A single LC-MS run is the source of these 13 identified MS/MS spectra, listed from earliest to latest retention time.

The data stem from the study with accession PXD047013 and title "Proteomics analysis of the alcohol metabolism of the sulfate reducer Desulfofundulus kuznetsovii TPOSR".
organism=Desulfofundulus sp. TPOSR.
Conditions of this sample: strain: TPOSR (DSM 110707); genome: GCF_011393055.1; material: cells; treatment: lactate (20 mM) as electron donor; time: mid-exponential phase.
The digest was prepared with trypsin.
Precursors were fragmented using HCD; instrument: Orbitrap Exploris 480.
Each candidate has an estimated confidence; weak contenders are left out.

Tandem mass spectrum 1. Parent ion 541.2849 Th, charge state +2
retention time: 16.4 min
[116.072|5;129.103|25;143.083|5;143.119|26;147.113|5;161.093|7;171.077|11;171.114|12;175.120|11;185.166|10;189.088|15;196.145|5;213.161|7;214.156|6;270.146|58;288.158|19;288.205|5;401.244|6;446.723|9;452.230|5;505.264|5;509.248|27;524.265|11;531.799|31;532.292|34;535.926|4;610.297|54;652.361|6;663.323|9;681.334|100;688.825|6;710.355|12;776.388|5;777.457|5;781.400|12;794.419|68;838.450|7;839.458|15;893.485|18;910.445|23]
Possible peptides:
#1 STVIATGGYGR: fairly high
Fragment assignments: 161.093 a2, 171.077 b2-H2O, 175.120 y1, 185.166 int(VI-CO), 189.088 b2, 213.161 int(VI), 270.146 b3-H2O, 288.158 b3, 401.244 b4, 452.230 y4, 509.248 y5, 610.297 y6, 663.323 y7-H2O, 681.334 y7, 794.419 y8, 893.485 y9

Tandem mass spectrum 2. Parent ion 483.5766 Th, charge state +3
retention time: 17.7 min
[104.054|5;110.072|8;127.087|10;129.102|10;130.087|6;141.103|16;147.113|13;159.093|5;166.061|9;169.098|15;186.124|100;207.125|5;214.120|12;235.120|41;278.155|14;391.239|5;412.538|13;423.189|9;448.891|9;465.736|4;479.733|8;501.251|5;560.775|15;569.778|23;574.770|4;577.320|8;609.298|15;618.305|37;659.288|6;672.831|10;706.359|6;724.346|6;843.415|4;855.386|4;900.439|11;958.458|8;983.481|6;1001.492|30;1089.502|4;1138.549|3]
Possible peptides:
#1 NVPHTGHEWLMK: high
Fragment assignments: 104.054 Imm-M, 110.072 Imm-H, 129.102 y1-H2O, 130.087 y1-NH3, 147.113 y1, 159.093 Imm-W, 186.124 a2, 207.125 int(PH-CO), 214.120 b2, 235.120 int(PH), 278.155 y2, 391.239 y3, 412.538 y10^3, 501.251 y8^2, 560.775 y9-H2O^2, 569.778 y9^2, 577.320 y4, 609.298 y10-H2O^2, 618.305 y10^2, 659.288 int(PHTGHE), 706.359 y5, 843.415 y6, 900.439 y7, 983.481 y8-H2O, 1001.492 y8, 1138.549 y9

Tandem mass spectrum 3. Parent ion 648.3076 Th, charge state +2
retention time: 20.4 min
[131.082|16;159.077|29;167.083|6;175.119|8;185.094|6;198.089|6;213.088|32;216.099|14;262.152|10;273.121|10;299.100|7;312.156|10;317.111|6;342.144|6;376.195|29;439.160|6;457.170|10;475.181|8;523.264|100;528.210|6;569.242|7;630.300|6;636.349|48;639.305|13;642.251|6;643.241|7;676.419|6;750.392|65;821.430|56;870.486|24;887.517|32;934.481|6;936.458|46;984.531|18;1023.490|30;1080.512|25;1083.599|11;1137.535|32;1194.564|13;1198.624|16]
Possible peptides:
#1 TGGGSDANIFNSR: high
Fragment assignments: 131.082 a2, 159.077 b2, 175.119 y1, 198.089 b3-H2O, 216.099 b3, 262.152 y2, 273.121 b4, 317.111 int(GGSD), 342.144 b5-H2O, 376.195 y3, 457.170 b6-H2O, 475.181 b6, 523.264 y4, 528.210 b7-H2O, 636.349 y5, 639.305 parent-H2O^2, 642.251 b8-H2O, 643.241 b8-NH3, 750.392 y6, 821.430 y7, 936.458 y8, 1023.490 y9, 1080.512 y10, 1137.535 y11, 1194.564 y12

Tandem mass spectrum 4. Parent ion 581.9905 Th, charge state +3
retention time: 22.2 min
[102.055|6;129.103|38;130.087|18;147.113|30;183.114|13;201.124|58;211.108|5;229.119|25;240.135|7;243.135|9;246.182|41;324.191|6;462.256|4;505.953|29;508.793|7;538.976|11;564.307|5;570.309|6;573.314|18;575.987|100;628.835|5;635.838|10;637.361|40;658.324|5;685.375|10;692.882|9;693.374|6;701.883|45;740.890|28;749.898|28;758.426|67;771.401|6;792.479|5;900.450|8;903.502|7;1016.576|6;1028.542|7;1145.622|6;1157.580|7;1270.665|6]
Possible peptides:
#1 EVLEKELAERTAEVK: high
Fragment assignments: 102.055 a1, 129.103 y1-H2O, 130.087 y1-NH3, 147.113 y1, 201.124 a2, 211.108 b2-H2O, 229.119 b2, 243.135 int(LE), 246.182 y2, 324.191 b3-H2O, 505.953 y13^3, 508.793 y9^2, 538.976 y14^3, 564.307 y10-H2O^2, 573.314 y10^2, 575.987 parent-H2O^3, 637.361 y11^2, 685.375 b12^2, 692.882 y12-H2O^2, 693.374 y12-NH3^2, 701.883 y12^2, 740.890 b13-H2O^2, 749.898 b13^2, 758.426 y13^2, 903.502 y8, 1016.576 y9, 1145.622 y10

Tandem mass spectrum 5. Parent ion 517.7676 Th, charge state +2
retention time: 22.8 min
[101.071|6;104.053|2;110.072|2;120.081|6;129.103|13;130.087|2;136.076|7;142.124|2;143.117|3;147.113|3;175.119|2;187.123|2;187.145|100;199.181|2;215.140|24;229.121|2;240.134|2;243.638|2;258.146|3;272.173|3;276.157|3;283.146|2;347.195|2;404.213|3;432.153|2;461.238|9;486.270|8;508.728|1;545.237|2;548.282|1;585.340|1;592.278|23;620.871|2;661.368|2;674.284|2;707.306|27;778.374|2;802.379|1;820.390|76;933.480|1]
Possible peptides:
#1 TILDMGGAEK: high
Fragment assignments: 104.053 Imm-M, 129.103 y1-H2O, 130.087 y1-NH3, 147.113 y1, 187.145 a2, 215.140 b2, 229.121 int(LD), 258.146 y2-H2O, 276.157 y2, 347.195 y3, 404.213 y4, 461.238 y5, 592.278 y6, 707.306 y7, 802.379 y8-H2O, 820.390 y8, 933.480 y9

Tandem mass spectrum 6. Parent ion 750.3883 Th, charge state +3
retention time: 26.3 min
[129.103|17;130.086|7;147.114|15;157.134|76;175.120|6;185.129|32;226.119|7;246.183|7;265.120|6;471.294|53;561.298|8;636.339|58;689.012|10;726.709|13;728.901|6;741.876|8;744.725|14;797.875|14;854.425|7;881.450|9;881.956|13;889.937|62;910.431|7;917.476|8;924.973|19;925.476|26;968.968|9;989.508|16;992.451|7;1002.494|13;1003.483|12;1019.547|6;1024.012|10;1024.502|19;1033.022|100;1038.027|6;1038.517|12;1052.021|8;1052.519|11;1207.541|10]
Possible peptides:
#1 ALSESSELRELYERDPQVK: fairly high
Fragment assignments: 129.103 y1-H2O, 130.086 y1-NH3, 147.114 y1, 157.134 a2, 185.129 b2, 226.119 int(PQ), 246.183 y2, 471.294 y4, 689.012 y17^3, 726.709 y18^3, 744.725 parent-NH3^3, 889.937 b15^2, 924.973 y15^2, 925.476 y15^2+i, 989.508 y16^2, 1002.494 b17^2, 1024.012 y17-H2O^2, 1024.502 y17-NH3^2, 1033.022 y17^2, 1052.021 b18^2, 1052.519 b18^2+i

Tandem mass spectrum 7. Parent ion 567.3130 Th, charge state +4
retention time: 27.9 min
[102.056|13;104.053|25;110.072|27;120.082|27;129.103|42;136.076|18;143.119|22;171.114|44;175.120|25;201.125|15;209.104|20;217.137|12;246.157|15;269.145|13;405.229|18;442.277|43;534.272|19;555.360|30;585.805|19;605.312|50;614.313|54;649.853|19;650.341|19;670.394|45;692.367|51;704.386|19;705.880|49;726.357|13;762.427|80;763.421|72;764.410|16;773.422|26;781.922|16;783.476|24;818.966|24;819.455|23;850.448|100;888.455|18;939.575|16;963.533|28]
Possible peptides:
#1 QKGGQMLILRPQPDVAEVMR: fairly high
Fragment assignments: 102.056 Imm-E, 104.053 Imm-M, 175.120 y1, 405.229 y3, 534.272 y4, 605.312 y5, 704.386 y6, 705.880 y12^2, 726.357 b7-NH3, 762.427 y13^2, 773.422 b14-NH3^2, 781.922 b14^2, 818.966 y14^2

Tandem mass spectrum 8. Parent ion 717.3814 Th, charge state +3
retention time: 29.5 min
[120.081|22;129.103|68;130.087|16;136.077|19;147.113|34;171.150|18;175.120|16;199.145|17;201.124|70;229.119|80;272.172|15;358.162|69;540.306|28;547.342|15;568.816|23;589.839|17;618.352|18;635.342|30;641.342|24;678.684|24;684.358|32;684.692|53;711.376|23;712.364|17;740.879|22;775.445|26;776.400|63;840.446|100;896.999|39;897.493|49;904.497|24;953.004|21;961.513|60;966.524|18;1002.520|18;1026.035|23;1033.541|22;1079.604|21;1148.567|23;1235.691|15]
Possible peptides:
#1 VEEIKAGKFDEELDRLMK: high
Fragment assignments: 120.081 Imm-F, 129.103 y1-H2O, 130.087 y1-NH3, 147.113 y1, 201.124 a2, 229.119 b2, 358.162 b3, 547.342 y4, 641.342 y16^3, 684.358 y17^3, 684.692 y17^3+i, 711.376 parent-H2O^3, 712.364 y11^2, 740.879 y12^2, 775.445 y6, 776.400 y13^2, 840.446 y14^2, 904.497 y7, 953.004 y16-NH3^2, 961.513 y16^2, 1002.520 b17^2, 1026.035 y17^2, 1033.541 y8, 1148.567 y9

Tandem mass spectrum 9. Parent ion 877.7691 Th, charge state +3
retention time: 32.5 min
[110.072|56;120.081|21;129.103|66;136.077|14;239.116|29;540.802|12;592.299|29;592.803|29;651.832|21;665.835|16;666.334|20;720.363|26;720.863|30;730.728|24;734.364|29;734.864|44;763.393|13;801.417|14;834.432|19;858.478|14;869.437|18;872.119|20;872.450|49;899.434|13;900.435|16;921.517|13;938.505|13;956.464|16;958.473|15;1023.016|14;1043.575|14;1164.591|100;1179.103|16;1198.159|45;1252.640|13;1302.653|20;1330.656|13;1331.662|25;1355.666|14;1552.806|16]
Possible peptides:
#1 HREFTVEGVQFHPESILTEYGR: fairly high
Fragment assignments: 110.072 Imm-H, 120.081 Imm-F, 136.077 Imm-Y, 592.299 b10^2, 592.803 b10^2+i, 665.835 b11^2, 666.334 b11^2+i, 720.363 y6-H2O, 734.364 b12^2, 734.864 b12^2+i, 834.432 y7-NH3, 899.434 b7, 938.505 y8, 956.464 b8, 1023.016 y18-NH3^2, 1164.591 y10, 1330.656 b11

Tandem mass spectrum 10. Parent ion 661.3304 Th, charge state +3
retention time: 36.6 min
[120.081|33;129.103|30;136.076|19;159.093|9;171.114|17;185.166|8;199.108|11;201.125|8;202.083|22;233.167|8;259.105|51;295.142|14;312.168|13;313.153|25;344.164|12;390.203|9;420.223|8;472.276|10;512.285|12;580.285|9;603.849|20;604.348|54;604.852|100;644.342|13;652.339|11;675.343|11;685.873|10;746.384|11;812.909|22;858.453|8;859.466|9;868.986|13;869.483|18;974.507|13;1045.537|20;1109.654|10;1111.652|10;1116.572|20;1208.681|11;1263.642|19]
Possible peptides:
#1 SNGVPTYFAADIAYHLDK: high
Fragment assignments: 120.081 Imm-F, 129.103 y1-H2O, 136.076 Imm-Y, 202.083 b2, 259.105 b3, 512.285 y4, 675.343 y5, 746.384 y6, 812.909 y14^2, 859.466 y7, 974.507 y8, 1045.537 y9, 1116.572 y10, 1263.642 y11

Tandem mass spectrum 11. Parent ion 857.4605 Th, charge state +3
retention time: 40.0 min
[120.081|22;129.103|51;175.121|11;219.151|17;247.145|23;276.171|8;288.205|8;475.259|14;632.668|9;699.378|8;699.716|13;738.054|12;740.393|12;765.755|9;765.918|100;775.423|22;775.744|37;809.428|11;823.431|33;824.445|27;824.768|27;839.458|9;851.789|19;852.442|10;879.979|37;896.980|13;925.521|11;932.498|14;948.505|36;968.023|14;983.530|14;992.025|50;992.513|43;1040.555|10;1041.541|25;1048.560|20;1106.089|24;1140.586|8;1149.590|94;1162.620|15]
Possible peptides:
#1 VFLDLSHLDPAMVQQRFPTISR: fairly high
Fragment assignments: 120.081 Imm-F, 175.121 y1, 219.151 a2, 247.145 b2, 475.259 b4, 765.918 y13^2, 823.431 y14^2, 824.445 y21^3, 851.789 parent-NH3^3, 879.979 y15^2, 925.521 b8, 948.505 y16^2, 992.025 y17^2, 1040.555 b9, 1048.560 y18^2, 1106.089 y19^2, 1162.620 y20^2

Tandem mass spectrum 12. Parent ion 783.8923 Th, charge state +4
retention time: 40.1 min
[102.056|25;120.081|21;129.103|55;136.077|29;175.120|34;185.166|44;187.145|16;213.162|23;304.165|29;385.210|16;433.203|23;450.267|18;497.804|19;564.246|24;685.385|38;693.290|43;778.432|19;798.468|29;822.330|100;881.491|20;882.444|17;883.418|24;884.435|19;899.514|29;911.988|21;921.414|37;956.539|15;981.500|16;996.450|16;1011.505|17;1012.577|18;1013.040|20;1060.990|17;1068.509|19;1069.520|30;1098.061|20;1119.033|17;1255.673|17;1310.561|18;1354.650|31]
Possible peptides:
#1 RLMVQGLTLENYLKYSNSTVEEMEER: high
Fragment assignments: 102.056 Imm-E, 136.077 Imm-Y, 175.120 y1, 304.165 y2, 433.203 y3, 450.267 b8^2, 497.804 b9-H2O^2, 564.246 y4, 685.385 b6, 693.290 y5, 798.468 b7, 822.330 y6, 881.491 b8-H2O, 899.514 b8, 911.988 b15^2, 921.414 y7, 996.450 y16^2, 1060.990 y17^2, 1098.061 b19-NH3^2, 1255.673 b11, 1310.561 y11

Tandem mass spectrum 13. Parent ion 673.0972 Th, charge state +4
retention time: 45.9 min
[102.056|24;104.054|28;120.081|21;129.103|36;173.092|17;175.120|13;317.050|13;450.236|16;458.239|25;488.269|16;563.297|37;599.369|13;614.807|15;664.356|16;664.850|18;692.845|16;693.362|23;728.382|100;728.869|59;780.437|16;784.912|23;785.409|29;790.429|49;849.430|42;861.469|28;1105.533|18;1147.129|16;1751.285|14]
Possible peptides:
#1 AGTKAGNKGWDAAVGAIEMANLMRSLG: fairly high
Fragment assignments: 102.056 Imm-E, 104.054 Imm-M, 488.269 int(LMRS), 563.297 y5, 614.807 b13^2, 692.845 b15^2, 728.382 b16^2, 784.912 b17^2, 785.409 b17^2+i, 790.429 y7, 849.430 b18^2, 861.469 y8